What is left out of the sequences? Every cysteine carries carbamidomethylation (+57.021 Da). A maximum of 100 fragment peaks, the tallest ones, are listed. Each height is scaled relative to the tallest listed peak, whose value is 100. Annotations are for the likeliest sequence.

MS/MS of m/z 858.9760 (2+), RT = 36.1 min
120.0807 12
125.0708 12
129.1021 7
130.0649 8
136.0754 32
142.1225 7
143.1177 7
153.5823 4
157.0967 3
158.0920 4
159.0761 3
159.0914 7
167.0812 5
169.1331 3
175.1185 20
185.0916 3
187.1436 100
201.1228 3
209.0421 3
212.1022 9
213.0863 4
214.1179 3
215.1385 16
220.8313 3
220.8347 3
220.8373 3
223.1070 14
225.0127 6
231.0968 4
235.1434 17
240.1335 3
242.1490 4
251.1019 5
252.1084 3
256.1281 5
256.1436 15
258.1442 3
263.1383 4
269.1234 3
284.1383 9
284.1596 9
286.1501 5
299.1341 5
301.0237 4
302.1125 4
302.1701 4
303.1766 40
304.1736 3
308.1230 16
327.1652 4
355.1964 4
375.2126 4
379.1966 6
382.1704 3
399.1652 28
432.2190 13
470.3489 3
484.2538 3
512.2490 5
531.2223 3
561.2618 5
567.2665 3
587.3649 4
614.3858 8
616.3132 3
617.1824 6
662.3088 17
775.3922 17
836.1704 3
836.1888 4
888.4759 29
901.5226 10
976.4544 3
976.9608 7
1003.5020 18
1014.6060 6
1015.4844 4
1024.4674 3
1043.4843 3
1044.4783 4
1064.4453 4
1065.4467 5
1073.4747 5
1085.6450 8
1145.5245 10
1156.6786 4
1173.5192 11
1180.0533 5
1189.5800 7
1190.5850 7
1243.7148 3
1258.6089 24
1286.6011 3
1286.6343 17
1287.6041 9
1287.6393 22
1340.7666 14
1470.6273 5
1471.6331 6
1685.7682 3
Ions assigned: -
Plausible peptides: not identified
Precursor neutral mass: 1715.937 Da

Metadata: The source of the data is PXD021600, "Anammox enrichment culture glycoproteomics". Species listed for the study: Candidatus Kuenenia stuttgartensis and Candidatus Brocadia sapporoensis. Recorded for this sample: material: enrichment culture biomass. The digestion used trypsin. MS instrument: Q Exactive | fragmentation: HCD.